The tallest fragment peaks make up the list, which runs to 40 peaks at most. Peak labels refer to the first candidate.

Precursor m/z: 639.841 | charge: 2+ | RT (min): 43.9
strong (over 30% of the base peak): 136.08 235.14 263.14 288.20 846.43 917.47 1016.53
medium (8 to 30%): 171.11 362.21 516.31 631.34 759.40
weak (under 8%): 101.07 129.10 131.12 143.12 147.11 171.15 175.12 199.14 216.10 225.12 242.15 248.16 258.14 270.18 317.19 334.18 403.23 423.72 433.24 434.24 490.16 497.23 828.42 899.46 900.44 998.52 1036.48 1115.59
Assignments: [(175.12, "y1 +R"), (288.20, "y2 +L"), (403.23, "y3 +D"), (516.31, "y4 +I"), (631.34, "y5 +D"), (759.40, "y6 +Q"), (846.43, "y7 +S"), (423.72, "y7 2+"), (917.47, "y8 +A"), (1016.53, "y9 +V"), (1115.59, "y10 +V"), (263.14, "b2 +YV"), (362.21, "b3 +V"), (433.24, "b4 +A"), (828.42, "y7-H2O"), (899.46, "y8-H2O"), (900.44, "y8-NH3"), (998.52, "y9-H2O"), (235.14, "a2"), (143.12, "internal VA-CO"), (171.11, "internal VA"), (171.15, "internal VV-CO"), (199.14, "internal VV"), (216.10, "internal SQ"), (258.14, "internal VAS"), (270.18, "internal VVA"), (101.07, "Imm-Q"), (136.08, "Imm-Y")]
Match: YVVASQDIDLR (strong, 90%)
Theoretical neutral mass: 1277.6616 Da; Intensity explained: 92%; Bonds covered: 10 of 10; Protein's organism: Saccharomyces cerevisiae; Neutral mass: 1277.667 Da

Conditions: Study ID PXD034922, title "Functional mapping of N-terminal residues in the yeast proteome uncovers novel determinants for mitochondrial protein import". Source species: Saccharomyces cerevisiae. Experimental condition: strain: BY4741; material: cells; genotype: NAT3-protein A tagged; treatment: bait Nat3p (NatB); extract: IgG affinity purification of translating ribosomes (sel-TRAP). Digestion of the proteins employed trypsin. Peptides were fragmented with HCD and the spectra were recorded on Q Exactive.